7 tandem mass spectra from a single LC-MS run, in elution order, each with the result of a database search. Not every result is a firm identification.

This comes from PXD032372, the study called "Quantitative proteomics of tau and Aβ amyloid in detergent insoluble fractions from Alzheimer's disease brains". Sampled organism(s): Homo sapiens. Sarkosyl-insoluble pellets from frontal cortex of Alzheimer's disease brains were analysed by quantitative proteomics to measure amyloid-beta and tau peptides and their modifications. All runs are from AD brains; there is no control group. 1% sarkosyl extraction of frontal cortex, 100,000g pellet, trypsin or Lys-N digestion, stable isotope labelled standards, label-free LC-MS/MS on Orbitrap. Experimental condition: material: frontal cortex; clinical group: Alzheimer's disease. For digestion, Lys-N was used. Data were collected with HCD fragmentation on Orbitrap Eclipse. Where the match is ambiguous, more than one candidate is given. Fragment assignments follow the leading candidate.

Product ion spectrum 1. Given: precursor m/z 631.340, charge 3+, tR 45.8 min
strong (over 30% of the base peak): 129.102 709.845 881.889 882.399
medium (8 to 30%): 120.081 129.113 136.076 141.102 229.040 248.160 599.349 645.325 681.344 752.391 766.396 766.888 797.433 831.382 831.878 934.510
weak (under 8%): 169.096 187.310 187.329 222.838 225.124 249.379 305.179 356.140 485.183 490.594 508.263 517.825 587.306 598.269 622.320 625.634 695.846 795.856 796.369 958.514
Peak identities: y2 +KT = 248.160 | y8 = 958.514 | b7 = 934.510 | b10++ +PEE = 645.325 | b11++ +E = 709.845 | b12++ +L = 766.396 | internal PEEEL = 598.269
Shortlist: {"KLIQEQH[+57.0215]PEEELIKT": "25%", "KLIQE[+57.0215]QHPEEELIKT": "10%"}
These differ only in where the modification sits.
Observed mass: 1890.998 Da

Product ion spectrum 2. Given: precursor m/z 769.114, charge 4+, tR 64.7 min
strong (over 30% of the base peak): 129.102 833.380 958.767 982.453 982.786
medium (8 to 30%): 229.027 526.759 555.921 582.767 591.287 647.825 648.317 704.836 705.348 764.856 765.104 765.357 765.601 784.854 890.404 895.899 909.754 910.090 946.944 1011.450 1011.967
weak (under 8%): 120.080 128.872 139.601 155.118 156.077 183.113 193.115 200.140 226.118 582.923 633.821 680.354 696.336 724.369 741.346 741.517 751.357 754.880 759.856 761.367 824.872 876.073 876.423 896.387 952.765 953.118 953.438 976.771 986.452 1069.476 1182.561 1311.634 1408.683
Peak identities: y8 = 1011.450 | y12++ = 741.346 | y13++ +S = 784.854 | y14++ +P = 833.380 | y14+++ = 555.921 | y15++ +N = 890.404 | y16++ +L = 946.944 | y22+++ = 876.073 | y23+++ +T = 909.754 | y24+++ +F = 958.767 | y25+++ +A = 982.453 | b2 +KA = 200.140 | b9++ = 526.759 | b10++ +E = 591.287 | b11++ +L = 647.825 | b12 +N = 1408.683 | b12++ = 704.836 | b20+++ = 765.357 | y14-NH3++ = 824.872 | b2-NH3 = 183.113 | b10-NH3++ = 582.767 | b12-NH3++ = 696.336 | p-NH3++++ = 764.856 | F immonium = 120.080 | p-NH3++++ M+1 = 765.104 | y23+++ M+1 = 910.090 | y25+++ M+1 = 982.786
Shortlist: {"KAFTGREFDELNPSAQRDAC[+57.0215]LNARC[+57.0215]F": "90%"}
Explained intensity: 69%
Backbone bonds with an ion: 12 of 25
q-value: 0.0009
Species: Homo sapiens
Observed mass: 3072.427 Da

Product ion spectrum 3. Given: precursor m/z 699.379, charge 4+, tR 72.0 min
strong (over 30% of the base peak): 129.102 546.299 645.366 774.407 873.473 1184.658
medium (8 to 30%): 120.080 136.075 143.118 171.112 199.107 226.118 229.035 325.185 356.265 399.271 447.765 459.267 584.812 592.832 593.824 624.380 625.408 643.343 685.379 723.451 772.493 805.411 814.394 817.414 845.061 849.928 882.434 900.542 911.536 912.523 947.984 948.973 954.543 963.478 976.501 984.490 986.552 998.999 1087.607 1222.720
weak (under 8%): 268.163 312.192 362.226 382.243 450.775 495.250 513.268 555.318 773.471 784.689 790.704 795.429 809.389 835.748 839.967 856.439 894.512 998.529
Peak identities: no ion series assigned
Shortlist: unidentified
Observed mass: 2793.487 Da

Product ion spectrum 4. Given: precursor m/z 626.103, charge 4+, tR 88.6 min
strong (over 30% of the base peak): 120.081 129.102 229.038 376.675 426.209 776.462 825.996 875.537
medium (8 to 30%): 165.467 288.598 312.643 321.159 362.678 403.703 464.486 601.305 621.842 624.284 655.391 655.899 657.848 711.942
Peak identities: y13++ = 711.942 | y14++ +E = 776.462 | y15++ +V = 825.996 | y16++ +V = 875.537 | b6 = 624.284 | b6++ = 312.643 | b7++ +Q = 376.675 | b8++ +V = 426.209 | p-NH3++++ = 621.842
Shortlist: {"ARSGHDQVVELLLERGAPLLART": "90%"}
Explained intensity: 55%
Backbone bonds with an ion: 5 of 22
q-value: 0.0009
Species: Homo sapiens
Observed mass: 2500.383 Da

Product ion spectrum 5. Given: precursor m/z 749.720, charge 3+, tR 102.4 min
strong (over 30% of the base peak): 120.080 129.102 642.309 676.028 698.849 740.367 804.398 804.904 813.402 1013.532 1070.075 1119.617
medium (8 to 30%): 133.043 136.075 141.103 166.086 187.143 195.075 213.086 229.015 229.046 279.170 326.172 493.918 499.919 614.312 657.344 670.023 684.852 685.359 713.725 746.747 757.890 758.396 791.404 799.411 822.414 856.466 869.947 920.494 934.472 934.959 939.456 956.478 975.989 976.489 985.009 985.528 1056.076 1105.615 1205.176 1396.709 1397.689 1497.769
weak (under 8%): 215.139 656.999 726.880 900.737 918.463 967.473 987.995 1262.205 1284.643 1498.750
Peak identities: y1 +F = 166.086 | y2 +L = 279.170 | b10++ = 642.309 | b11 +L = 1396.709 | b11++ = 698.849 | b12 +T = 1497.769 | b13++ +Q = 813.402 | b14++ +I = 869.947 | b15++ +E = 934.472 | b16++ +T = 985.009 | b12-H2O++ = 740.367 | b13-H2O++ = 804.398 | b13-NH3++ = 804.904 | b16-H2O++ = 975.989 | b16-NH3++ = 976.489 | internal LT-CO = 187.143 | internal LT = 215.139 | F immonium = 120.080 | C(cam) immonium = 133.043
Shortlist: {"KE[+57.0215]VFTRFC[+57.0215]TGLTQIETLF": "35%"}
Observed mass: 2246.138 Da

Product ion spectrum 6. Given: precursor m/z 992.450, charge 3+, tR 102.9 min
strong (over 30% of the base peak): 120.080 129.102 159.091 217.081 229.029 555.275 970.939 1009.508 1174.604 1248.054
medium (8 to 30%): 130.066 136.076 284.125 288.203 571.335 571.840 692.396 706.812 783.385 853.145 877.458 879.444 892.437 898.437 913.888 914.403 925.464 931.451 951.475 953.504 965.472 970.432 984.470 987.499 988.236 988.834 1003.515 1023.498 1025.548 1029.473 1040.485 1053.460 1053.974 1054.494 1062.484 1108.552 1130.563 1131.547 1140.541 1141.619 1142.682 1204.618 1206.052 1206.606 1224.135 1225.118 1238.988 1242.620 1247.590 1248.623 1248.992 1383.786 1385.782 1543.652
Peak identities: b8 = 925.464 | b9 +E = 1054.494 | b12++ +NDE = 706.812 | b13 +M = 1543.652 | b16++ +PAD = 913.888 | b17++ +L = 970.432 | b19++ +PS = 1062.484 | y2-H2O = 217.081 | y11-H2O = 1130.563 | b19-H2O++ = 1053.460 | b19-NH3++ = 1053.974 | internal PAD = 284.125 | internal PSLAAD = 555.275 | F immonium = 120.080 | b17++ M+1 = 970.939
Shortlist: {"KSHC[+57.0215]IAEVENDEMPADLPSLAADFVES via the M+1 peak": "90%"}
Explained intensity: 31%
Backbone bonds with an ion: 7 of 26
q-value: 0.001
Species: Homo sapiens
Observed mass: 2974.328 Da (M+1 peak)

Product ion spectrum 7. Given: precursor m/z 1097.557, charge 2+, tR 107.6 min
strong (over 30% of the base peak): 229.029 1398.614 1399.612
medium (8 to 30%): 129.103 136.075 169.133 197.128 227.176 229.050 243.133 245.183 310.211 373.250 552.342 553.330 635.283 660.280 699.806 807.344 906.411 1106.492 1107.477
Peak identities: y2 +IL = 245.183 | b5 = 660.280 | b6 +F = 807.344 | b7 +V = 906.411 | b9 +AE = 1106.492 | b10++ +Y = 635.283 | b11 +E = 1398.614 | b11++ = 699.806 | y2-H2O = 227.176 | internal PVL = 310.211 | internal PVLIE = 552.342 | Y immonium = 136.075 | b11 M+1 = 1399.612
Shortlist: {"KQC[+57.0215]DQFVAEYEPVLIEIL": "90%"}
Explained intensity: 55%
Backbone bonds with an ion: 7 of 17
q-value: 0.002
Species: Homo sapiens
Observed mass: 2193.099 Da